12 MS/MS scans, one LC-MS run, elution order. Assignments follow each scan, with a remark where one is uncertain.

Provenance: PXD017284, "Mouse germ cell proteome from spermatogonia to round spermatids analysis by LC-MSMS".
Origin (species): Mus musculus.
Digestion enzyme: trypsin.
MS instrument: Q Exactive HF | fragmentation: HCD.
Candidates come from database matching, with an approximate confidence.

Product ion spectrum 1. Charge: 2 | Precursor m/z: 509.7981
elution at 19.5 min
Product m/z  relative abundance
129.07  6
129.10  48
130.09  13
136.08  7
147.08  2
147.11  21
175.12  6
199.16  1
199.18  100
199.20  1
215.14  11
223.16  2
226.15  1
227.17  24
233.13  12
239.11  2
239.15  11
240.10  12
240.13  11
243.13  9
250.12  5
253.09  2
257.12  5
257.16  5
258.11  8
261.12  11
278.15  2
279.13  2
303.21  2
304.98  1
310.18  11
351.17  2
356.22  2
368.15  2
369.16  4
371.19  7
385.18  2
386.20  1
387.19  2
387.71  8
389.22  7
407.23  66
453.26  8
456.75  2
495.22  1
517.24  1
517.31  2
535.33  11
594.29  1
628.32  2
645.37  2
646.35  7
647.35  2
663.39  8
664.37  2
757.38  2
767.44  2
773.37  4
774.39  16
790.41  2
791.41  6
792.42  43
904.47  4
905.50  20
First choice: LLEQKPYK - 99%
Formula: C48H79N11O13; Precursor mass error: -4.2 ppm; Bonds covered: 7 of 7
Fragment annotation: y1 at 147.11, y2 at 310.18, y3 at 407.23, y4 at 535.33, y6 at 792.42, y7 at 905.50, y7^2 at 453.26, b2 at 227.17, b3 at 356.22, y1-H2O at 129.10, y1-NH3 at 130.09, y4-H2O at 517.31, y5-NH3 at 646.35, y6-H2O^2 at 387.71, a2 at 199.18, LE-CO internal at 215.14, PY-CO internal at 233.13, EQ-H2O internal at 240.10, LE internal at 243.13, QK internal at 257.16, EQ internal at 258.11, PY internal at 261.12, LEQ internal at 371.19, immonium Y at 136.08

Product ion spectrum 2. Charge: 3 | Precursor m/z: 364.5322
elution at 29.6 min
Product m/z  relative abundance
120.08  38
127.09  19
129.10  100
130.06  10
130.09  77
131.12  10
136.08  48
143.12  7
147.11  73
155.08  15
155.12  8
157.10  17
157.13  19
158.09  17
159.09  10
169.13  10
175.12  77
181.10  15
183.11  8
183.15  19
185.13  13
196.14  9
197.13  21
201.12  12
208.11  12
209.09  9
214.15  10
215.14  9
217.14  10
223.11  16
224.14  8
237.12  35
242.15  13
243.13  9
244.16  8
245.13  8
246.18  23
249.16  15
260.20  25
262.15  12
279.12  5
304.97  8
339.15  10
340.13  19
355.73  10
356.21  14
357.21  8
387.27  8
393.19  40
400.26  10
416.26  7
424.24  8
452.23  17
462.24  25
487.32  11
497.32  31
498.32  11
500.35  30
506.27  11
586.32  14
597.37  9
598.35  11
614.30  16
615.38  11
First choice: KAVTDAIMSR - 90%
Formula: C45H82N14O15S; Precursor mass error: -5.2 ppm; Bonds covered: 4 of 9
Fragment annotation: y1 at 175.12, y2 at 262.15, y3 at 393.19, y4 at 506.27, b6 at 586.32, y1-NH3 at 158.09, y2-NH3 at 245.13, b2-NH3 at 183.11

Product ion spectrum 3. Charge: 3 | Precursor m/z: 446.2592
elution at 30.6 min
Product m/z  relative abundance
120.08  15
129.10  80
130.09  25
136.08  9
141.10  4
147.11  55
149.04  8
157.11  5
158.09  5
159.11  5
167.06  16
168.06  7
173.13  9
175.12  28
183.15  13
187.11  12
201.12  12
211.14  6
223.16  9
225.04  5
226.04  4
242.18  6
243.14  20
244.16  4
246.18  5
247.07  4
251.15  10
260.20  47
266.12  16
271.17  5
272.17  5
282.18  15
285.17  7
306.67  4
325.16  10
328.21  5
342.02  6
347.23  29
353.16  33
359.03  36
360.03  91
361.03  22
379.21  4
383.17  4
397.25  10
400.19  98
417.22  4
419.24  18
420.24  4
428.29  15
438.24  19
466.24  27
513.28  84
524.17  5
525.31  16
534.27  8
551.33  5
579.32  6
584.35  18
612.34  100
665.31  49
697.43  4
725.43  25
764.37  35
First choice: RQDIVLSGAHIK - 99%
Formula: C58H101N19O17; Precursor mass error: -4.9 ppm; Bonds covered: 9 of 11
Fragment annotation: y1 at 147.11, y2 at 260.20, y3 at 397.25, y5 at 525.31, b2 at 285.17, b3 at 400.19, b4 at 513.28, b5 at 612.34, b5^2 at 306.67, b6 at 725.43, y1-H2O at 129.10, y1-NH3 at 130.09, y2-H2O at 242.18, b3-NH3 at 383.17, a5 at 584.35, a6 at 697.43, GAH internal at 266.12, SGAH internal at 353.16, GAHI internal at 379.21
Apparently also in the isolation window: KVMDMIR, 2+, precursor 446.74. Ions: y1 at 175.12, y3 at 419.24, y4 at 534.27, y5 at 665.31, y6 at 764.37

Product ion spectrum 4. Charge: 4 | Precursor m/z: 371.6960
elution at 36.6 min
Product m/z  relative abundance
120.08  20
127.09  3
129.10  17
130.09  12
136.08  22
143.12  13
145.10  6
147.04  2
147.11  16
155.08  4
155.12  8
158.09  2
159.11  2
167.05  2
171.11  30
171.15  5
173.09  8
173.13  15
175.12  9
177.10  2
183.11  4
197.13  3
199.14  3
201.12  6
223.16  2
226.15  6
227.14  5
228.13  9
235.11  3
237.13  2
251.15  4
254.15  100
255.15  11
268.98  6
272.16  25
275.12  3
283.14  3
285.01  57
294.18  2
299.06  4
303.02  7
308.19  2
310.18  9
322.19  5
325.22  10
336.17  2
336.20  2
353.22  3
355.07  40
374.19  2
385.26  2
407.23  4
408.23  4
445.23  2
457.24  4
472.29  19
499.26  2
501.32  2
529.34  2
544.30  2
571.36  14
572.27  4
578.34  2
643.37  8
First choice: VVHHLGPATDFYK - 99%
Formula: C70H102N18O18; Precursor mass error: -4.7 ppm; Bonds covered: 8 of 12
Fragment annotation: y1 at 147.11, y2 at 310.18, y3 at 457.24, y4 at 572.27, b2 at 199.14, b3 at 336.20, b4^2 at 237.13, b6 at 643.37, b6^2 at 322.19, y1-H2O at 129.10, y1-NH3 at 130.09, a2 at 171.15, immonium F at 120.08, immonium Y at 136.08

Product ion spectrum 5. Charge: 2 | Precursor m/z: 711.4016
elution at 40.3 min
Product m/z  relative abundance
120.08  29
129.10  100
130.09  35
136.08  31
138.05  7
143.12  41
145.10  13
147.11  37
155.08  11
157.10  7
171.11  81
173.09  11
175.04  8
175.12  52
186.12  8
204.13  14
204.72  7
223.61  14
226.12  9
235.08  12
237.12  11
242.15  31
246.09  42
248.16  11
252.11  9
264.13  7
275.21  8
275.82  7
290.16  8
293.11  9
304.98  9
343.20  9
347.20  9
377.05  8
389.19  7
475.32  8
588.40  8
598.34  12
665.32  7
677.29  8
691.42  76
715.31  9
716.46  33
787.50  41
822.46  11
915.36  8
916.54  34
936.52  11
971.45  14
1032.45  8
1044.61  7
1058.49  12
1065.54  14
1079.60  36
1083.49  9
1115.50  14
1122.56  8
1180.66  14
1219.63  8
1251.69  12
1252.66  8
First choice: VAATYEAGALSLKK - 99%
Formula: C64H108N16O20; Precursor mass error: -2.8 ppm; Bonds covered: 10 of 13
Fragment annotation: y1 at 147.11, y2 at 275.21, y4 at 475.32, y5 at 588.40, y7 at 716.46, y8 at 787.50, y9 at 916.54, y10 at 1079.60, y11 at 1180.66, y12 at 1251.69, b2 at 171.11, b3 at 242.15, b4 at 343.20, y1-H2O at 129.10, y1-NH3 at 130.09, a2 at 143.12, AT-CO internal at 145.10, AT-H2O internal at 155.08, AT internal at 173.09, YE internal at 293.11, immonium Y at 136.08

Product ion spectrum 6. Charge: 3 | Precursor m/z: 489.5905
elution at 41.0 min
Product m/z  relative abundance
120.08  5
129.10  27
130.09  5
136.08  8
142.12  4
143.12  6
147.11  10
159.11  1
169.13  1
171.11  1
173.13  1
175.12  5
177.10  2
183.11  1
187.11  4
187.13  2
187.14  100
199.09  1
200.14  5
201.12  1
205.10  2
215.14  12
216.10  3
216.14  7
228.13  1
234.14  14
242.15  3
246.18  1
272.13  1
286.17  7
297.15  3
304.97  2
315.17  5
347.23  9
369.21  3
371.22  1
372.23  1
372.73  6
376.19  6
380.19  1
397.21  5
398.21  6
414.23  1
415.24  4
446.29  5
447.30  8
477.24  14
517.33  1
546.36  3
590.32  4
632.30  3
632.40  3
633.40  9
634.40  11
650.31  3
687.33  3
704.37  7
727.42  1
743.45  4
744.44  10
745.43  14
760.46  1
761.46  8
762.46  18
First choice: SKGFETINITSNR - 90%
Formula: C62H103N19O22; Precursor mass error: -1.9 ppm; Bonds covered: 7 of 12
Fragment annotation: y1 at 175.12, y3 at 376.19, y4 at 477.24, y5 at 590.32, y6 at 704.37, b2 at 216.14, b6 at 650.31, y2-NH3 at 272.13, y6-NH3 at 687.33, b6-H2O at 632.30, immonium F at 120.08

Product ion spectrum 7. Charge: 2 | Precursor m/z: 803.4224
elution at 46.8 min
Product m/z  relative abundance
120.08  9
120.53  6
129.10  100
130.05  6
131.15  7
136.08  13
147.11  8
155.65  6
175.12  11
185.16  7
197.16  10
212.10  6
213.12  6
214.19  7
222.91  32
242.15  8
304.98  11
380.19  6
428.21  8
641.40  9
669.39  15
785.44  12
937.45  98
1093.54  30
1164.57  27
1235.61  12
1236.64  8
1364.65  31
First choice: KIEAAGVPTTGQFMR - 90%
Formula: C70H116N20O21S; Precursor mass error: -2.6 ppm; Bonds covered: 6 of 14
Fragment annotation: y1 at 175.12, y8 at 937.45, y10 at 1093.54, y11 at 1164.57, y12 at 1235.61, y13 at 1364.65, b7 at 669.39, a2 at 214.19, a7 at 641.40, immonium F at 120.08

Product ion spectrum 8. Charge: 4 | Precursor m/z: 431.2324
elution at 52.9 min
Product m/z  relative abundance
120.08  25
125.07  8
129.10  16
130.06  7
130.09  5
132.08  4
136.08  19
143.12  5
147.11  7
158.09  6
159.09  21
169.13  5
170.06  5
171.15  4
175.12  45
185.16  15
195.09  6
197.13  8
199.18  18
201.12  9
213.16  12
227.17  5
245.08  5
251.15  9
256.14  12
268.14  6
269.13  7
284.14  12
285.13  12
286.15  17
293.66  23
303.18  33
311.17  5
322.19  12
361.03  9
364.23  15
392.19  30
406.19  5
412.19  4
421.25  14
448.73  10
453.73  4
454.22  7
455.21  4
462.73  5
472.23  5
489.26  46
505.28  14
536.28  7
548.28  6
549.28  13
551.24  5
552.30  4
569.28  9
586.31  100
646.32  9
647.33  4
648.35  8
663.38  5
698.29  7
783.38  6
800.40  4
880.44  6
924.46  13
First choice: LLHGMKDEIVPWQR - 99%
Formula: C78H124N22O20S; Precursor mass error: -4.5 ppm; Bonds covered: 9 of 13
Fragment annotation: y1 at 175.12, y2 at 303.18, y3 at 489.26, y4 at 586.31, y4^2 at 293.66, b2 at 227.17, b3 at 364.23, b4 at 421.25, b5 at 552.30, b8 at 924.46, b8^2 at 462.73, y1-NH3 at 158.09, y2-NH3 at 286.15, y3-NH3 at 472.23, y4-NH3 at 569.28, b8-H2O^2 at 453.73, b8-NH3^2 at 454.22, a2 at 199.18, VP-CO internal at 169.13, IV-CO internal at 185.16, HG internal at 195.09, VP internal at 197.13, IV internal at 213.16, DE internal at 245.08, LH internal at 251.15, PW-CO internal at 256.14, PW internal at 284.14, PWQ internal at 412.19, immonium W at 159.09

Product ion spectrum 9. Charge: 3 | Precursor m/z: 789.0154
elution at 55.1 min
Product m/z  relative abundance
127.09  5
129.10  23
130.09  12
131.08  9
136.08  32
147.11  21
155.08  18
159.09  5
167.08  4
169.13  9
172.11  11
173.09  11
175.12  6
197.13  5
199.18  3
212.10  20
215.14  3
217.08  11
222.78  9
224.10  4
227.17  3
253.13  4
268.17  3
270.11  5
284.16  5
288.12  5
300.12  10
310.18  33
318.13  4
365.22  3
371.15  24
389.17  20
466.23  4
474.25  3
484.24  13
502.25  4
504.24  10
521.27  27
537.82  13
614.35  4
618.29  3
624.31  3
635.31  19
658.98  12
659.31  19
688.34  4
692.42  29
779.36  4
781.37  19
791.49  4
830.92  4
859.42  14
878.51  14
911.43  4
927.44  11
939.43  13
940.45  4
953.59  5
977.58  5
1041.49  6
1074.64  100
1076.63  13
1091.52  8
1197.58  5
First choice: no confident match

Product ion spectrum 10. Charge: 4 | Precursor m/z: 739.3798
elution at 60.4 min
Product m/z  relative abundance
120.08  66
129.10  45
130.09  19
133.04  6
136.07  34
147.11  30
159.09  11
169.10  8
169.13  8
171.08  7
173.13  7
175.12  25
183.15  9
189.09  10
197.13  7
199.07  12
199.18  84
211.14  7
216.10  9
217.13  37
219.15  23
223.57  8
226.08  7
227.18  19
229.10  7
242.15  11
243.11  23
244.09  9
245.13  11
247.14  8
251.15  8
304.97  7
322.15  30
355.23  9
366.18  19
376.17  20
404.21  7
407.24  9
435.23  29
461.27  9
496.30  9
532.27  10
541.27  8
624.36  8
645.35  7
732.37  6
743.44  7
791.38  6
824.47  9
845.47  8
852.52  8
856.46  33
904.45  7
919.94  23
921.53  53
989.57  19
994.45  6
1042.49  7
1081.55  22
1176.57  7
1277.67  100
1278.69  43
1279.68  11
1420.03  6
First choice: LIQSTSEENQIPSHLPVC[Carbamidomethyl]PSLQHIAR - 90%
Formula: C127H208N38O41S; Precursor mass error: -6.1 ppm; Bonds covered: 10 of 25
Fragment annotation: y1 at 175.12, y4 at 496.30, y5 at 624.36, y7 at 824.47, y8 at 921.53, y8^2 at 461.27, y9 at 1081.55, y9^2 at 541.27, y11 at 1277.67, y15^2 at 856.46, b2 at 227.18, b3 at 355.23, y9-H2O^2 at 532.27, a2 at 199.18, PSH internal at 322.15, IPSH internal at 435.23, immonium C(cam) at 133.04

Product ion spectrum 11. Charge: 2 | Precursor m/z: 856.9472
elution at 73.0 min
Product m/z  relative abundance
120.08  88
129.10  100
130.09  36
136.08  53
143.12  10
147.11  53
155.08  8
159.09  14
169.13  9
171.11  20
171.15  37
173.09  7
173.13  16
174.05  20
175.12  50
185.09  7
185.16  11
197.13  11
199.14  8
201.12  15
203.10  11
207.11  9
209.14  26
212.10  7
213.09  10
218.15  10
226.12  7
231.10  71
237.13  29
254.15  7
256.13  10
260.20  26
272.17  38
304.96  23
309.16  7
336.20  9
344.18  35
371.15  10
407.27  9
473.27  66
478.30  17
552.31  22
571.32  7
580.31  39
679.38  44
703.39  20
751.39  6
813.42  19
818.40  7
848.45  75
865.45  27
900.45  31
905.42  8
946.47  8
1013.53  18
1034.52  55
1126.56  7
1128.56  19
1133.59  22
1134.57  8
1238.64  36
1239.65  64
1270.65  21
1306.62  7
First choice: TEIVHVWPGTDAFLK - 99%
Formula: C81H121N19O22; Precursor mass error: -7.9 ppm; Bonds covered: 11 of 14
Fragment annotation: y1 at 147.11, y2 at 260.20, y3 at 407.27, y4 at 478.30, y7 at 751.39, y8 at 848.45, y9 at 1034.52, y10 at 1133.59, y11 at 1270.65, b2 at 231.10, b3 at 344.18, b5 at 580.31, b6 at 679.38, b7 at 865.45, b12 at 1306.62, y1-H2O at 129.10, y1-NH3 at 130.09, b2-H2O at 213.09, a2 at 203.10, a5 at 552.31, PG internal at 155.08, VH-CO internal at 209.14, VH internal at 237.13, PGT internal at 256.13, VHV internal at 336.20, PGTD internal at 371.15, immonium F at 120.08, immonium W at 159.09

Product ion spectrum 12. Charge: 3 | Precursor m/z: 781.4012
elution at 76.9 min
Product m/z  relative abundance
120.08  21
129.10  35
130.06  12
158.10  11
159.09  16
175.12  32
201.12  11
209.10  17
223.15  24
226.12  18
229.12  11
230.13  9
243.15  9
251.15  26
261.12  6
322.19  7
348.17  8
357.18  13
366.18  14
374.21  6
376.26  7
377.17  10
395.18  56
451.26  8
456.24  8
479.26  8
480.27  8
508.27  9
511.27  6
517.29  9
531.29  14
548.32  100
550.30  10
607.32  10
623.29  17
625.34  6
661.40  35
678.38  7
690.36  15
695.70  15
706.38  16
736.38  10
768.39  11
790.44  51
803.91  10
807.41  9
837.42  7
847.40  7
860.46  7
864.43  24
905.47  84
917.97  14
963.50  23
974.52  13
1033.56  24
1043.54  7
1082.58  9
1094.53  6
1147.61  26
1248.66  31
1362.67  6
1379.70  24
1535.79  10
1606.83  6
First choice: WAHLDIAGVMTNKDEIPYLR - 99%
Formula: C106H164N28O30S; Precursor mass error: -3.0 ppm; Bonds covered: 17 of 19
Fragment annotation: y1 at 175.12, y3 at 451.26, y4 at 548.32, y5 at 661.40, y6 at 790.44, y7 at 905.47, y8 at 1033.56, y8^2 at 517.29, y9 at 1147.61, y10 at 1248.66, y11 at 1379.70, y11^2 at 690.36, y13 at 1535.79, y13^2 at 768.39, y14 at 1606.83, y14^2 at 803.91, y15^2 at 860.46, y16^2 at 917.97, y17^2 at 974.52, y18^3 at 695.70, b3 at 395.18, b4 at 508.27, b5 at 623.29, b6 at 736.38, b7 at 807.41, b8 at 864.43, b9 at 963.50, b10 at 1094.53, y4-NH3 at 531.29, y11-NH3 at 1362.67, b3-H2O at 377.17, a2 at 230.13, a4 at 480.27, LD-CO internal at 201.12, AH internal at 209.10, HL-CO internal at 223.15, LD internal at 229.12, NK internal at 243.15, HL internal at 251.15, PY internal at 261.12, AHL internal at 322.19, DIAG internal at 357.18, HLD internal at 366.18, IPY internal at 374.21, HLDI internal at 479.26, immonium W at 159.09